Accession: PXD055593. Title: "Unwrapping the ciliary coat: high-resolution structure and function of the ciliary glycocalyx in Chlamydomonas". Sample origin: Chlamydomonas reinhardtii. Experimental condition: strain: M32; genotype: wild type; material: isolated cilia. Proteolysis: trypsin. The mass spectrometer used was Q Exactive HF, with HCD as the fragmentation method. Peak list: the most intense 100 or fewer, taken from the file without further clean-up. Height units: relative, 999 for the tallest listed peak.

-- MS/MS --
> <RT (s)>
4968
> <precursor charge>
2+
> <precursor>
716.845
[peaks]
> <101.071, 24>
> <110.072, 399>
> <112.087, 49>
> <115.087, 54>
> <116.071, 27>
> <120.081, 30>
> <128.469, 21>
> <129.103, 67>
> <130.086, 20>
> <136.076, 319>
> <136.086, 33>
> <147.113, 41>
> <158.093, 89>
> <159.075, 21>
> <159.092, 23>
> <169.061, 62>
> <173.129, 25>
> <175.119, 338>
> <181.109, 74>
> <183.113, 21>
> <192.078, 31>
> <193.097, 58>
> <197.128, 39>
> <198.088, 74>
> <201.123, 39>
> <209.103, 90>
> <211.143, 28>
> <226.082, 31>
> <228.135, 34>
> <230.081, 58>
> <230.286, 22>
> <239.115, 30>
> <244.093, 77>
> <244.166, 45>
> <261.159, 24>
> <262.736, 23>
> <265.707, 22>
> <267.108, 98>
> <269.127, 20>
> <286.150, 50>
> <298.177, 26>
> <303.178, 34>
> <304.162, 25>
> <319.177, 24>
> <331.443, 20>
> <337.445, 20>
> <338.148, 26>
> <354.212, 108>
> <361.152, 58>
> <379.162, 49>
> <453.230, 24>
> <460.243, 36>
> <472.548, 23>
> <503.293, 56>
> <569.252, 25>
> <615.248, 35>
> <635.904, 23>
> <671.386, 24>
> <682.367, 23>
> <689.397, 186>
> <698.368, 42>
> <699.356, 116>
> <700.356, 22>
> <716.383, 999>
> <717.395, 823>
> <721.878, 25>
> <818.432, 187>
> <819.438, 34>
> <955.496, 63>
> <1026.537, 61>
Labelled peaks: 110.072 = imm H, 112.087 = imm R-NH3, 136.076 = imm Y, 158.093 = y1-NH3, 159.075 = a2, 169.061 = b2-H2O, 173.129 = int(SL-CO), 175.119 = y1, 181.109 = int(AH-CO), 183.113 = int(SL-H2O), 201.123 = int(SL), 209.103 = int(AH), 226.082 = b3-H2O, 239.115 = int(HE-CO), 244.093 = b3, 267.108 = int(HE), 286.150 = y3-NH3, 303.178 = y3, 338.148 = int(AHE), 503.293 = y5, 615.248 = b6, 671.386 = y7-H2O, 689.397 = y7, 818.432 = y8, 819.438 = y8 isotope, 955.496 = y9, 1026.537 = y10
Peptide call: EGGYAHESVSLGAR (99%)
Modifications: none | Elemental formula: C60H93N19O22 | Explained intensity: 43% | From protein: Fungal lipase-type domain-containing protein (CHLRE_09g390615v5, A0A2K3DE56) | Organism: Chlamydomonas reinhardtii | Termini: one end was not made by the enzyme